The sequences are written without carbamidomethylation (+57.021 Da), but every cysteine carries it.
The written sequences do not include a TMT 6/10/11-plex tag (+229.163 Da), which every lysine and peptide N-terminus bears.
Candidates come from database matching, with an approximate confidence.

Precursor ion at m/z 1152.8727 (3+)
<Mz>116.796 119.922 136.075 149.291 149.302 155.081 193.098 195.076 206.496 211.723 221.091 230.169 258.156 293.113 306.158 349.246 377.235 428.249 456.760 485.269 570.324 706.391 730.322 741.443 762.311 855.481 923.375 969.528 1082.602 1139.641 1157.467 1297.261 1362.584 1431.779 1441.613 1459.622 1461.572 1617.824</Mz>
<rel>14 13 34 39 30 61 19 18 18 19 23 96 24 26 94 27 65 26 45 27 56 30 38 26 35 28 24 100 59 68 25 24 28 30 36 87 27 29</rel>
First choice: FPPLGGGGGIGYEANPGVPPATM(+15.99)SGSMM(+15.99)GSDMR
Posterior probability: 0.20
Close rivals: FPPLGGGGGIGYEANPGVPPATM(+15.99)SGSM(+15.99)MGSDMR (0.20); FPPLGGGGGIGYEANPGVPPATMSGSM(+15.99)M(+15.99)GSDMR (0.15); other (0.45)
Neutral mass: 3455.596 Da
Matched peaks for the leading candidate:
ion	m/z
imm. Y	136.08
intact tag	230.17
y(2)	306.16
a(1)	349.25
b(1)	377.24
b(5)	741.44
b(7)	855.48
b(9)	969.53
b(10)	1082.60
b(11)	1139.64

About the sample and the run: Species in the dataset: Homo sapiens and Mus musculus. Experimental condition: method: TMT isobaric labelling, high pH reversed-phase fractionation, nanoLC-MS/MS DDA; fraction: fraction 3. The digesting enzyme was trypsin. Fragmentation was carried out by HCD.